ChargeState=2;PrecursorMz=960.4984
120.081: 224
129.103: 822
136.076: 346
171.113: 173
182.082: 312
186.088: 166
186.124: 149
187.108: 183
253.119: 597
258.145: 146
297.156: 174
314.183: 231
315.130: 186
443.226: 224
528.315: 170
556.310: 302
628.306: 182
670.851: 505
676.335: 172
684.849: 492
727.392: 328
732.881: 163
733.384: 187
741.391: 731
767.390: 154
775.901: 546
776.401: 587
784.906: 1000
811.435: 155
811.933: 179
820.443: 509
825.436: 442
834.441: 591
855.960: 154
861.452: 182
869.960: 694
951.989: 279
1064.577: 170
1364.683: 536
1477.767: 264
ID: KGQELGNEERNLLSVAY, probability 0.99
Calculated monoisotopic mass: 1918.9749 Da
Matched intensity: 78%
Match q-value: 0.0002
Observed mass: 1918.982 Da
Assignments:
182.082,y1+
253.119,y2+
1064.577,y9+
1364.683,y12+
1477.767,y13+
186.124,b2+
314.183,b3+
443.226,b4+
556.310,b5+
628.306,b11++
684.849,b12++
741.391,b13++
784.906,b14++
834.441,b15++
869.960,b16++
297.156,b3-NH3+
676.335,b12-NH3++
732.881,b13-NH3++
775.901,b14-H2O++
825.436,b15-H2O++
861.452,b16-NH3++
528.315,a5+
951.989,precursor-NH3++
171.113,int. LG
186.088,int. GQ
187.108,int. SV
258.145,int. SVA
315.130,int. GQE
136.076,immonium Y
733.384,b13-NH3++ isotope
776.401,b14-H2O++ isotope

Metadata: Sample organism: Macrostomum lignano. Sample details: strain: DV1; material: tail tissue; extract: deglycosylated. The digest was prepared with Lys-N. Acquired on Q Exactive with HCD.